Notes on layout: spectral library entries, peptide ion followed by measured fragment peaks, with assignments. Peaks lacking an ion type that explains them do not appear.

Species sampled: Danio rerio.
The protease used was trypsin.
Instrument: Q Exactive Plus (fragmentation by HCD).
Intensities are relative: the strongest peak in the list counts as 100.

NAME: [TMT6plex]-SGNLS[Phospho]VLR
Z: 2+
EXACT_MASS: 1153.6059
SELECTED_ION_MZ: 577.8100
158.092(2) (y1-NH3)
175.118(10) (y1)
230.170(11) (whole tag)
271.175(2) (y2-NH3)
488.266(2) (b3)
528.820(100) (precursor-H3PO4++)
601.347(1) (b4)
670.370(2) (b5-H3PO4)
740.440(1) (y7-H3PO4)
769.436(5) (b6-H3PO4)
882.518(2) (b7-H3PO4)
//
Posterior probability: 99%